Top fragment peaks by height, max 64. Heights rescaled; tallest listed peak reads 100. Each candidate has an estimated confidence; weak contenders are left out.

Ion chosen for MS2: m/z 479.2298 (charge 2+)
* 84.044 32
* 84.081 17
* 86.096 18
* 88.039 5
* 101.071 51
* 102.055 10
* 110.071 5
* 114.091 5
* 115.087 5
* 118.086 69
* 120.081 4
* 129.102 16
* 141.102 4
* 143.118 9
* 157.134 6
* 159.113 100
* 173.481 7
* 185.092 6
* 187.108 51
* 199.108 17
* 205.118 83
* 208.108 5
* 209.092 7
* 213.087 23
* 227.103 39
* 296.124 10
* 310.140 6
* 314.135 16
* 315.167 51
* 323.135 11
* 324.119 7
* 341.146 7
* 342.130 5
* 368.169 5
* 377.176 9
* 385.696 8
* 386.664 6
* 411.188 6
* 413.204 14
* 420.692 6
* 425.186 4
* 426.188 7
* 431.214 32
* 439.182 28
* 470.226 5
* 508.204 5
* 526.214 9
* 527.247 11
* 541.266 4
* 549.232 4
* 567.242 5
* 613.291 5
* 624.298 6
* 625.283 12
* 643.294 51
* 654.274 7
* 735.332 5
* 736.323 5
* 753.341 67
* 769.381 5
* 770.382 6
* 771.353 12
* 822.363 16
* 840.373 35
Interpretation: SVQPDPESV 99%
Theoretical neutral mass: 956.4451 Da
Precursor error: -0.0 ppm
Matched intensity: 81%
Backbone bonds with an ion: 6 of 8
Source protein: SEC23-interacting protein (SEC23IP, Q9Y6Y8)
Precursor neutral mass: 956.445 Da
Stretches of unproven order: S1-V2, P4-D5
Fragment matches:
* 84.044 32 immonium E-18
* 84.081 17 ?
* 86.096 18 ?
* 88.039 5 immonium D
* 101.071 51 immonium Q
* 102.055 10 immonium E
* 110.071 5 ?
* 114.091 5 ?
* 115.087 5 ?
* 118.086 69 y1
* 120.081 4 ?
* 129.102 16 ?
* 141.102 4 ?
* 143.118 9 ?
* 157.134 6 ?
* 159.113 100 a2
* 173.481 7 ?
* 185.092 6 internal PD-28
* 187.108 51 b2
* 199.108 17 internal PE-28
* 205.118 83 y2
* 208.108 5 ?
* 209.092 7 internal PE-18
* 213.087 23 internal PD
* 227.103 39 internal PE
* 296.124 10 internal PES-18
* 310.140 6 internal PDP
* 314.135 16 internal PES
* 315.167 51 b3
* 323.135 11 ?
* 324.119 7 internal DPE-18
* 341.146 7 internal QPD
* 342.130 5 internal DPE
* 368.169 5 ?
* 377.176 9 ?
* 385.696 8 ?
* 386.664 6 ?
* 411.188 6 ?
* 413.204 14 y4-18
* 420.692 6 ?
* 425.186 4 ?
* 426.188 7 ?
* 431.214 32 y4
* 439.182 28 internal PDPE
* 470.226 5 parent-18^2
* 508.204 5 ?
* 526.214 9 internal PDPES
* 527.247 11 b5
* 541.266 4 ?
* 549.232 4 ?
* 567.242 5 ?
* 613.291 5 ?
* 624.298 6 b6
* 625.283 12 y6-18
* 643.294 51 y6
* 654.274 7 ?
* 735.332 5 b7-18
* 736.323 5 ?
* 753.341 67 b7
* 769.381 5 ?
* 770.382 6 ?
* 771.353 12 y7
* 822.363 16 b8-18
* 840.373 35 b8

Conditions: Sample organism: Homo sapiens. Sample conditions: run type: fraction series; strain: SK-N-MC expressing HLA-A*02:01; material: cells; health: Ewing sarcoma; treatment: interferon gamma; dose: 100 IU/mL; time: 24 h; extract: HLA class I peptides (bb7.2 immunoprecipitation); fraction: 10. Data were acquired on peptides that had not been treated with a protease. MS instrument: Orbitrap Fusion | fragmentation: HCD.